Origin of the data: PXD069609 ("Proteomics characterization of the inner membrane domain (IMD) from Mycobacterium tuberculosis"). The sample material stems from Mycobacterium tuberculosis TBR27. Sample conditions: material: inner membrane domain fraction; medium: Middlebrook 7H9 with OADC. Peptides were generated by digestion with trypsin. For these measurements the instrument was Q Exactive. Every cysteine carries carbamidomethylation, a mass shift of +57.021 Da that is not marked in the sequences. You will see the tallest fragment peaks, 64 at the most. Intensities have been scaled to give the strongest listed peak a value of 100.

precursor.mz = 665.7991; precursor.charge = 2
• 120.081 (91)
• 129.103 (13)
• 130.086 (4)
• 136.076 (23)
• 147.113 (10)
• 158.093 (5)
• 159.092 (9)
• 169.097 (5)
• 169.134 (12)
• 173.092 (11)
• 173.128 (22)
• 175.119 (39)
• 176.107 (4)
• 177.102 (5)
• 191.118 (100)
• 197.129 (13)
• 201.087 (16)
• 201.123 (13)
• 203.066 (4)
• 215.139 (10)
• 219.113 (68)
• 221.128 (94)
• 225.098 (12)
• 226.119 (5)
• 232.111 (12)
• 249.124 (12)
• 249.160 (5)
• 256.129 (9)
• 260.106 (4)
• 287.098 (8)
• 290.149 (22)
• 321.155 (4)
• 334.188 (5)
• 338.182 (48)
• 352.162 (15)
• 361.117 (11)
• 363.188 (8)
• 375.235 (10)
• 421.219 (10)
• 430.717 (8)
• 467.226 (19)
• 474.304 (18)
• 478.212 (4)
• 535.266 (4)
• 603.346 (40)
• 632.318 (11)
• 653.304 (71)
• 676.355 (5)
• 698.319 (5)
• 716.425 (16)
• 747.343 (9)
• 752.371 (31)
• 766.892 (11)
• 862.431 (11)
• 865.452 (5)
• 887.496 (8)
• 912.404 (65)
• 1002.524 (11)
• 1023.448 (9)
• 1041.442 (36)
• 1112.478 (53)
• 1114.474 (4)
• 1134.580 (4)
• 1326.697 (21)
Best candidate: AFAECVWEYR
Estimated probability: 99%
Modifications: only the fixed ones; Molecular formula: C61H83N15O17S; Calculated monoisotopic mass: 1329.5812 Da; Precursor mass error: +1.8 ppm; Cleavages seen: 8 of 9; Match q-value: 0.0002
Assignments: 191.12 -> a2; 120.08 -> Imm-F; 653.30 -> y4; 219.11 -> b2; 912.40 -> y6; 1112.48 -> y8; 338.18 -> y2; 175.12 -> y1; 1041.44 -> y7; 752.37 -> y5; 136.08 -> Imm-Y; 290.15 -> b3; 467.23 -> y3; 201.09 -> internal AE; 232.11 -> internal CV-CO; 173.09 -> internal AE-CO; 361.12 -> internal AEC; 159.09 -> Imm-W; 158.09 -> y1-NH3; 260.11 -> internal CV; 321.16 -> y2-NH3